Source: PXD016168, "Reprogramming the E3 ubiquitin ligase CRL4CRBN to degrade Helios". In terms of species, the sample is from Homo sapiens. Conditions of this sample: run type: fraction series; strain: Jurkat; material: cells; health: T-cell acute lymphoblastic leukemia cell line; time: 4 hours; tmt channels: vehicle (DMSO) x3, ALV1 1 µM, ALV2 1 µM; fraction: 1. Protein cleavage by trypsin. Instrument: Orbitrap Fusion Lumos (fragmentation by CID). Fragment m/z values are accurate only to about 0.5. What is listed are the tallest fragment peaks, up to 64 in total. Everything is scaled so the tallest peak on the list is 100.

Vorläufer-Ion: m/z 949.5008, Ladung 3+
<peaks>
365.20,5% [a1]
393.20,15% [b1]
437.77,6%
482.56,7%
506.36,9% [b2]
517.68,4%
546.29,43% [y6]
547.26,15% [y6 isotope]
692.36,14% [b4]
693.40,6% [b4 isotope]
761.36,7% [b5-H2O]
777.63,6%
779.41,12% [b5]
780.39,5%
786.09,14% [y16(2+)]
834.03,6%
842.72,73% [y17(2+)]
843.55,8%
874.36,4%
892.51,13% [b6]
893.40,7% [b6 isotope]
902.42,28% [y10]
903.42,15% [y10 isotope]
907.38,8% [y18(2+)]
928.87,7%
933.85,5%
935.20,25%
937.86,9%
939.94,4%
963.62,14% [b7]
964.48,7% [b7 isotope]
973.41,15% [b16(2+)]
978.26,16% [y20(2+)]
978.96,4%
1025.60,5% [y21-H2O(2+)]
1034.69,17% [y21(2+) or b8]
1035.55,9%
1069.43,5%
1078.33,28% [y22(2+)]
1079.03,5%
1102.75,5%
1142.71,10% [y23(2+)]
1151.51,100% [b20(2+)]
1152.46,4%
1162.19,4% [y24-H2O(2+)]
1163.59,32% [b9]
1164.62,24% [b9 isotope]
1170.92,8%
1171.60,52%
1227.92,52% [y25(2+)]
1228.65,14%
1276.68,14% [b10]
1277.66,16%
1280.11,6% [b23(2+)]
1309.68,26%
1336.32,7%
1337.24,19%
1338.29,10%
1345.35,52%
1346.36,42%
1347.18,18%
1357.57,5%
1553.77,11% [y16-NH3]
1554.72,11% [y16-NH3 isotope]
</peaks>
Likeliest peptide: (tmt)-YIGESLAAELPVSTQRPGSDTVGGGR (prob. 0.99)
Formula: C119[13C]4H201N34[15N]O42 | Precursor mass error: +1.2 ppm | Bond coverage: 13 of 25 | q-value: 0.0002 | Taxon: Homo sapiens | Measured neutral mass: 2845.481 Da